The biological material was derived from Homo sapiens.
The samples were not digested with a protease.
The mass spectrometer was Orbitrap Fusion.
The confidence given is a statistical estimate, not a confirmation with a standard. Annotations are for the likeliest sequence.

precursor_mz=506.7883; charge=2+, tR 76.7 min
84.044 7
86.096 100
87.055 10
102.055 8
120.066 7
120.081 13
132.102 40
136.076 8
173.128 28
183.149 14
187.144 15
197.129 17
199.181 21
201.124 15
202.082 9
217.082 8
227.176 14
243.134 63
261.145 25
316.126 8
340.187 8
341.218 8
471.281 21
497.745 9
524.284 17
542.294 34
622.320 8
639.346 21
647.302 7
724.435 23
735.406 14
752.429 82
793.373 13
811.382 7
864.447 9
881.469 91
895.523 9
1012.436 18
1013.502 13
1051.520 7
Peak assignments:
m/z 132.10: y1
m/z 261.15: y2
m/z 471.28: y4
m/z 227.18: b2
m/z 341.22: b3
m/z 542.29: b5
m/z 639.35: b6
m/z 752.43: b7
m/z 881.47: b8
m/z 243.13: y2-H2O
m/z 524.28: b5-H2O
m/z 622.32: b6-NH3
m/z 735.41: b7-NH3
m/z 864.45: b8-NH3
m/z 199.18: a2
m/z 724.44: a7
m/z 202.08: int NS
m/z 316.13: int NSN
m/z 340.19: int PIE
m/z 84.04: imm E-H2O
m/z 86.10: imm L/I
m/z 87.06: imm N
m/z 102.06: imm E
First choice: IINSNPIEL
Confidence in the match: very high
PTMs: none | Elemental formula: C45H77N11O15 | Theoretical neutral mass: 1011.5601 Da | Protein's organism: Homo sapiens | Precursor neutral mass: 1011.562 Da